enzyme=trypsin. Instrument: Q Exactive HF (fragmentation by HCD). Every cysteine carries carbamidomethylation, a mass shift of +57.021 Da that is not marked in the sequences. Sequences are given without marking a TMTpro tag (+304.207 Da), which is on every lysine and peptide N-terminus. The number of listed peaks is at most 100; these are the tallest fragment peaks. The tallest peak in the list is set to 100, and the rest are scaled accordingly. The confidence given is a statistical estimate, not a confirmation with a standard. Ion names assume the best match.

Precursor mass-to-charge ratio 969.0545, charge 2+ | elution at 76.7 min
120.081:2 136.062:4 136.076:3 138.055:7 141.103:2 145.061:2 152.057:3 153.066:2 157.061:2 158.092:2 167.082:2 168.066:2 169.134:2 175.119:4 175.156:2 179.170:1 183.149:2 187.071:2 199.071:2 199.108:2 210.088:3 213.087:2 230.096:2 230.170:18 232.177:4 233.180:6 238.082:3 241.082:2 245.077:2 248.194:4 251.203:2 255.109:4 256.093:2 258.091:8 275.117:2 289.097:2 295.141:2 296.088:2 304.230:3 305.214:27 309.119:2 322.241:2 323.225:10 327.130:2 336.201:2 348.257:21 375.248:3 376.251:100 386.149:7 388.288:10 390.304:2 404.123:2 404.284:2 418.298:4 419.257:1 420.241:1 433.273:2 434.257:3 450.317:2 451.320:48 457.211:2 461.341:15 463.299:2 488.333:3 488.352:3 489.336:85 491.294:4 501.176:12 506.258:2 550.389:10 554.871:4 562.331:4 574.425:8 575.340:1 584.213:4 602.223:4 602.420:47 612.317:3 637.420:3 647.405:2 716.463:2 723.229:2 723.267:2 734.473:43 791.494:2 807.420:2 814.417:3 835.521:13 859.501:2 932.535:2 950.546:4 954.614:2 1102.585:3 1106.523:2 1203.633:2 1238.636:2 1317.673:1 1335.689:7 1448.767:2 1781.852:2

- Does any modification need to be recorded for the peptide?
  No, none.

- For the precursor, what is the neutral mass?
  1936.094 Da, which is the difference m/z − 1.00728 multiplied by 2.

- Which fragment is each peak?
  y1 +K = 451.320, y2 +V = 550.389, y3 +S = 637.420, y4 +P = 734.473, y5 +T = 835.521, y6 +D = 950.546, y8 +CQ = 1238.636, y9 +P = 1335.689, y10 +L = 1448.767, b1 +A = 376.251, b2 +I = 489.336, b3 +L = 602.420, b5 +PC = 859.501, b7 +QD = 1102.585, b8 +T = 1203.633, y4-18 = 716.463, y6-18 = 932.535, y9-18 = 1317.673, a1 = 348.257, a2 = 461.341, a3 = 574.425, internal-TP = 199.108, internal-PC-28 = 230.096, internal-PC = 258.091, internal-CQ = 289.097, internal-PCQ = 386.149, internal-CQD = 404.123, internal-PCQD = 501.176, internal-PCQDT = 602.223, intact tag = 305.214

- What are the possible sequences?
  AILPCQDTPSVK (near certain)

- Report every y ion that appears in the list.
  y1, y2, y3, y4, y5, y6, y8, y9 and y10.

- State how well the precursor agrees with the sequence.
  The mass error is -0.2 ppm, as the calculated m/z is 969.0547.